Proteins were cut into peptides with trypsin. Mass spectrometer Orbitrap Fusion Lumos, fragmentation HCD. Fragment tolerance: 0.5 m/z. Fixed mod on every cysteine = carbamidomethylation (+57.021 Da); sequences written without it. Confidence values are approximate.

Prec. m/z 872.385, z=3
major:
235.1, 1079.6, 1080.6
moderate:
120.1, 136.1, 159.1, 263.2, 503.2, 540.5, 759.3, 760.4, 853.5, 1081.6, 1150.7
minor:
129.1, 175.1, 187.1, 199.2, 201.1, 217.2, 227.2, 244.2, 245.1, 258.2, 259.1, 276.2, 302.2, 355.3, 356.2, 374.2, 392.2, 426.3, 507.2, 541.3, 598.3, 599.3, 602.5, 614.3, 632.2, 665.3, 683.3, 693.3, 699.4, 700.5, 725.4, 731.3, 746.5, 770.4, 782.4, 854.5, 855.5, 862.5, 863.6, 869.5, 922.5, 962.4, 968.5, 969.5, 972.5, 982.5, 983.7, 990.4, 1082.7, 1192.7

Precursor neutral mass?
2614.133 Da, i.e. (m/z − 1.00728) × 3.

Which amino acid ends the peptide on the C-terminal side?
Lysine (K).

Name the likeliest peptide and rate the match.
DFEDWVEDEEEIPEAVEQAHAK, almost certain

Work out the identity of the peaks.
| m/z | ion |
|---|---|
| 1079.6 | y10 |
| 1080.6 | y10+i |
| 235.1 | a2 |
| 263.2 | b2 |
| 120.1 | imm(F) |
| 540.5 | y10^2 |
| 159.1 | imm(W) |
| 853.5 | y8 |
| 245.1 | b2-H2O |
| 129.1 | y1-H2O |
| 507.2 | b4 |
| 374.2 | b3-H2O |
| 693.3 | b5 |
| 683.3 | y6 |
| 426.3 | y4 |
| 982.5 | y9 |
| 201.1 | y2-NH3 |
| 392.2 | b3 |
| 782.4 | y7 |
| 355.3 | y3 |
| 1192.7 | y11 |
| 665.3 | y6-H2O or a5 |
| 962.4 | y17^2 |

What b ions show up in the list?
b2, b3, b4 and b5.